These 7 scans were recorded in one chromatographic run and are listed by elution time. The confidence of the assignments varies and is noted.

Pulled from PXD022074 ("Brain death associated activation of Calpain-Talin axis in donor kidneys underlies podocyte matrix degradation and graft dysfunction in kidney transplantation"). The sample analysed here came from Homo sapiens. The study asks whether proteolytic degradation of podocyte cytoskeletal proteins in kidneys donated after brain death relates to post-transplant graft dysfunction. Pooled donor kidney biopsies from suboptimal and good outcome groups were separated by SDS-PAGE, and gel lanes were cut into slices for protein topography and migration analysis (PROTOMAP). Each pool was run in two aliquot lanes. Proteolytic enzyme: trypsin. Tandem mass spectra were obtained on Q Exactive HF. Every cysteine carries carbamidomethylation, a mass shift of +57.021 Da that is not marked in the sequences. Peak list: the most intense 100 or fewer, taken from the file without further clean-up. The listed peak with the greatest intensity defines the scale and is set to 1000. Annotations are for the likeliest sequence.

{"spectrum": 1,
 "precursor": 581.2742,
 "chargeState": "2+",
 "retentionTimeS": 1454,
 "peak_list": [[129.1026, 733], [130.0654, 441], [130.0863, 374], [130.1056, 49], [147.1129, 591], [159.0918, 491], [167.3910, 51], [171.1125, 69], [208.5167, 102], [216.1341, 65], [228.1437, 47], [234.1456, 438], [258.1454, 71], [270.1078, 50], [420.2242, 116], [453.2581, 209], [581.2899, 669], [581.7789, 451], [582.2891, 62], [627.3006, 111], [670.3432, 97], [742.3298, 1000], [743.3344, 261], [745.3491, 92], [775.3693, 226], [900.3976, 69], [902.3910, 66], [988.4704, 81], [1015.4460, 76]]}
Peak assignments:
147.1129  y1
420.2242  y3
171.1125  b1
627.3006  b5
742.3298  b6
1015.4460  b8
129.1026  y1-H2O
130.0863  y1-NH3
130.1056  y1-H2O isotope
743.3344  b6 isotope
Ranking:
1. [Acetyl]-KTSHMDCIK - low, 55%
2. K[Acetyl]TSHMDCIK - very low, 25%
3. anything else - very low, 20%
Localization is not certain.

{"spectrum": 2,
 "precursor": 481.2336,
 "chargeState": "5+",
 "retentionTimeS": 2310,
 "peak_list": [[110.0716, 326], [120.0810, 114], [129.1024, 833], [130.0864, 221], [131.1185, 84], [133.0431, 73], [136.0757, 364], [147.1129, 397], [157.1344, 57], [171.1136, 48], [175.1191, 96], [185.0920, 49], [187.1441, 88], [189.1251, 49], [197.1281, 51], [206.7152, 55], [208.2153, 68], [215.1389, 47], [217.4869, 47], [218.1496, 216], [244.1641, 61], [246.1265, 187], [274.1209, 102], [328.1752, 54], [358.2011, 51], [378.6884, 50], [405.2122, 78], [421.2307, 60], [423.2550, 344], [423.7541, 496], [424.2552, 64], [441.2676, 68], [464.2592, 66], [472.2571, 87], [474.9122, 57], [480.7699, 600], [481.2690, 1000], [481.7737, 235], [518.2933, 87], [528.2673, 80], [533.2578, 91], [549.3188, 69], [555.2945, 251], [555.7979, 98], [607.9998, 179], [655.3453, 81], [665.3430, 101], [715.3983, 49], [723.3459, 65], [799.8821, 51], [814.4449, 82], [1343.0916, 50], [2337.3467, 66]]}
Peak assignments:
147.1129  y1
518.2933  y5
655.3453  y6
328.1752  y6++
555.2945  y10++
665.3430  y12++
799.8821  y15++
274.1209  b2
129.1024  y1-H2O
130.0864  y1-NH3
246.1265  a2
110.0716  imm. H
120.0810  imm. F
133.0431  imm. C(cam)
136.0757  imm. Y
555.7979  y10++ isotope
Ranking:
1. LCCLEKGPN[Deamidated]GYGFHLHGEKGK - fairly high, 90%
Calculated monoisotopic mass: 2401.1307 Da | Source protein: Na(+)/H(+) exchange regulatory cofactor NHE-RF1 (NHERF1, O14745)

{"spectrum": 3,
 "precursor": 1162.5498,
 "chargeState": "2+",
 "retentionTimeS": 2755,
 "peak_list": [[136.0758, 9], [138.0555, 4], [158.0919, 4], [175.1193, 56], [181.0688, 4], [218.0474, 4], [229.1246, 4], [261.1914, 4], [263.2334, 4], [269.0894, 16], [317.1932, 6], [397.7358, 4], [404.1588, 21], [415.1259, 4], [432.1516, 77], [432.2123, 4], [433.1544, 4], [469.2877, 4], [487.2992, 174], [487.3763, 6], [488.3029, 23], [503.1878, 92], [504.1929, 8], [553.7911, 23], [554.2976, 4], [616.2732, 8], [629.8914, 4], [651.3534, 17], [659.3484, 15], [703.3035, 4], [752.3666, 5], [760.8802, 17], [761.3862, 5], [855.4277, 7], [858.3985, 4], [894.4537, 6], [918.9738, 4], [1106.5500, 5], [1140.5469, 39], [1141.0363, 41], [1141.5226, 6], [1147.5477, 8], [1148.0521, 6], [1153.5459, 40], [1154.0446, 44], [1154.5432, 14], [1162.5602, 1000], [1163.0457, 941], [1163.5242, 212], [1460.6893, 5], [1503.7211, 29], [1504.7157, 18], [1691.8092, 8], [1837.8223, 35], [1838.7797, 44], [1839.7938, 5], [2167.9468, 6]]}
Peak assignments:
175.1193  y1
317.1932  y3
487.2992  y5
659.3484  y7
760.8802  y14++
269.0894  b3
432.1516  b4
503.1878  b5
616.2732  b6
703.3035  b7
158.0919  y1-NH3
1503.7211  y14-NH3
752.3666  y14-NH3++
1691.8092  y16-NH3
415.1259  b4-NH3
404.1588  a4
1153.5459  prec-H2O++
136.0758  imm. Y
433.1544  b4 isotope
488.3029  y5 isotope
504.1929  b5 isotope
761.3862  y14++ isotope
1154.0446  prec-H2O++ isotope
1154.5432  prec-H2O++ 2nd isotope
1504.7157  y14-NH3 isotope
Ranking:
1. N[Ammonia-loss]NGYAISTPTSEQYRGDGIAAR - very low, 35%
2. NN[Ammonia-loss]GYAISTPTSEQYRGDGIAAR - very low, 35%
3. anything else - very low, 30%
Localization is not certain.

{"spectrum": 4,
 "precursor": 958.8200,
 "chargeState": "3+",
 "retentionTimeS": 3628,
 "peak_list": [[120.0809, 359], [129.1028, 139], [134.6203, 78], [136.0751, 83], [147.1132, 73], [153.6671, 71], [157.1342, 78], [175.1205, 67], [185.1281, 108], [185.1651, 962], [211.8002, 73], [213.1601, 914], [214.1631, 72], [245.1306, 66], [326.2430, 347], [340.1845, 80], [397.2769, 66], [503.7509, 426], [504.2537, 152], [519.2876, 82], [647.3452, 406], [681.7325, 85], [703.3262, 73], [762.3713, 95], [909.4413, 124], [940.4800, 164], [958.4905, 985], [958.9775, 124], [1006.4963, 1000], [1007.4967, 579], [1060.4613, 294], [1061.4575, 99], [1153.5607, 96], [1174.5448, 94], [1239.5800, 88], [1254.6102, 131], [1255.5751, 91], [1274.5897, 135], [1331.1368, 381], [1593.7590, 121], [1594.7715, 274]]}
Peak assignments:
175.1205  y1
519.2876  y4
647.3452  y5
762.3713  y6
909.4413  y7
1006.4963  y8
503.7509  y8++
1153.5607  y9
1254.6102  y10
213.1601  b2
326.2430  b3
397.2769  b4
185.1651  a2
157.1342  int(LA-CO)
185.1281  int(LA)
340.1845  int(EPL)
120.0809  imm. F
136.0751  imm. Y
214.1631  b2 isotope
504.2537  y8++ isotope
1007.4967  y8 isotope
Ranking:
1. VILAEFDYKAEPLETFPFDQSKER as its M+2 isotope - high, 99%
Calculated monoisotopic mass: 2871.4331 Da | Source protein: Sulfide:quinone oxidoreductase, mitochondrial (SQOR, Q9Y6N5)

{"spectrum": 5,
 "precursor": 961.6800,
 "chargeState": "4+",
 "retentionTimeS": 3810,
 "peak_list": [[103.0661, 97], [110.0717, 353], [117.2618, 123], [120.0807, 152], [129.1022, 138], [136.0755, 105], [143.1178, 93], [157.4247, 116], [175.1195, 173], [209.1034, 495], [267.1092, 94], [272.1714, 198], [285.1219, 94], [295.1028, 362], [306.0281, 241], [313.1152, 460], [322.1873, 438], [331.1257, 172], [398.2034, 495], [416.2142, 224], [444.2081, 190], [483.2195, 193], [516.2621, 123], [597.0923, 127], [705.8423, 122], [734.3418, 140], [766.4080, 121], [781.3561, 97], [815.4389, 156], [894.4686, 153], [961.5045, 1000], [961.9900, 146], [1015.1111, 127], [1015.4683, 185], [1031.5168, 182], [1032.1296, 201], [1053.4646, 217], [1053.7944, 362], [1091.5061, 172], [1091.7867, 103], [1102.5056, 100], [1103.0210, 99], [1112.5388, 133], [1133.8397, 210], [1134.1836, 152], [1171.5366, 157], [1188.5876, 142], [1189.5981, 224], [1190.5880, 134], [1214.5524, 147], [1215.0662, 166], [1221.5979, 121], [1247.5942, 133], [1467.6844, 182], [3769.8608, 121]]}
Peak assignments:
175.1195  y1
766.4080  y6
894.4686  y7
1031.5168  y8
516.2621  y8++
1247.5942  y10
705.8423  y11++
1467.6844  y12
734.3418  y12++
1102.5056  y18++
1214.5524  y20++
1015.4683  y25+++
1091.5061  y27+++
331.1257  b4
444.2081  b5
313.1152  b4-H2O
483.2195  b6-H2O
416.2142  a5
110.0717  imm. H
120.0807  imm. F
136.0755  imm. Y
Ranking:
1. EGSGIGAIDSN[Deamidated]LDWSHNFTNM[Oxidation]LGYTDHQFTELTR - low, 50%
2. EGSGIGAIDSNLDWSHNFTNM[Oxidation]LGYTDHQFTELTR as its M+1 isotope - very low, 30%
3. anything else - very low, 20%

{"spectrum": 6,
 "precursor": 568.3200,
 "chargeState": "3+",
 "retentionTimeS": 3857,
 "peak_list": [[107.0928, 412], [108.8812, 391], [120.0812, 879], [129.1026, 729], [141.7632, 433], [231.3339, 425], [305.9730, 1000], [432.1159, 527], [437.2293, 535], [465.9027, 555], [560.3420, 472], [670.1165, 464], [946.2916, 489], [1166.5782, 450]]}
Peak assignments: -
Ranking: none found

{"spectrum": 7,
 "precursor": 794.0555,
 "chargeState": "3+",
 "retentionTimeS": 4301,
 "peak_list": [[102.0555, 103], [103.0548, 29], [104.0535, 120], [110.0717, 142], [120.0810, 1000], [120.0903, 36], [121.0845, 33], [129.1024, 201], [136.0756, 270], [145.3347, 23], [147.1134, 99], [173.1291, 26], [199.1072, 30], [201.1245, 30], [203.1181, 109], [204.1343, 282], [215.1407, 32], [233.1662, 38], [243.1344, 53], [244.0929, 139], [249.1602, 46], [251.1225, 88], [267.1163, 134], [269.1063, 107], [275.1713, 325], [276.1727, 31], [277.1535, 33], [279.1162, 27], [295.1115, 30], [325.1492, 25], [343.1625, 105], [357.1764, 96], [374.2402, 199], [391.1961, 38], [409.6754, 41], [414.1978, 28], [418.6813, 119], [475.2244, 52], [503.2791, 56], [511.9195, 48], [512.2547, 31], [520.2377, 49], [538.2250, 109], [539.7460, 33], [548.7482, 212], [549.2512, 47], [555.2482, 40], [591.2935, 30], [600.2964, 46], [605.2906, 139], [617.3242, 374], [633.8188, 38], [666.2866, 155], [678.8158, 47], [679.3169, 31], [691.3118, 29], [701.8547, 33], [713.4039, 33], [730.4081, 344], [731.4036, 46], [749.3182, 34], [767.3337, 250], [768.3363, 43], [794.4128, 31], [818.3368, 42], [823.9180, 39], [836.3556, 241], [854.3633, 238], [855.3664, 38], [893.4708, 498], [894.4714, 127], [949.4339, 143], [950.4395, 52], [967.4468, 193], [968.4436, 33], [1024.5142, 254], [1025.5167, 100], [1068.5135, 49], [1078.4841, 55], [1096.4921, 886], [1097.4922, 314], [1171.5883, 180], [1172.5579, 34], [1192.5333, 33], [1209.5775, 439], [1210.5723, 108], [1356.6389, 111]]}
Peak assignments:
147.1134  y1
204.1343  y2
275.1713  y3
374.2402  y4
503.2791  y5
617.3242  y6
730.4081  y7
893.4708  y8
1024.5142  y9
1171.5883  y10
538.2250  b5
666.2866  b6
767.3337  b7
854.3633  b8
967.4468  b9
1096.4921  b10
548.7482  b10++
1209.5775  b11
605.2906  b11++
1356.6389  b12
129.1024  y1-H2O
600.2964  y6-NH3
749.3182  b7-H2O
836.3556  b8-H2O
418.6813  b8-H2O++
949.4339  b9-H2O
475.2244  b9-H2O++
1078.4841  b10-H2O
539.7460  b10-H2O++
173.1291  int(SL-CO)
201.1245  int(SL)
215.1407  int(LE-CO)
243.1344  int(LE)
244.0929  int(NE)
249.1602  int(YL-CO)
251.1225  int(FM-CO)
267.1163  int(MY-CO)
277.1535  int(YL)
279.1162  int(FM)
295.1115  int(MY)
325.1492  int(NEV-H2O)
343.1625  int(NEV)
357.1764  int(LNE)
391.1961  int(YLN)
414.1978  int(NEVA)
520.2377  int(YLNE)
102.0555  imm. E
104.0535  imm. M
110.0717  imm. H
120.0810  imm. F
136.0756  imm. Y
121.0845  imm. F isotope
276.1727  y3 isotope
549.2512  b10++ isotope
768.3363  b7 isotope
855.3664  b8 isotope
894.4714  y8 isotope
950.4395  b9-H2O isotope
968.4436  b9 isotope
1025.5167  y9 isotope
1097.4922  b10 isotope
1210.5723  b11 isotope
Ranking:
1. [Delta:H(2)C(2)]-DGTTHQTSLELFMYLNEVAGK - low, 60%
2. anything else - low, 40%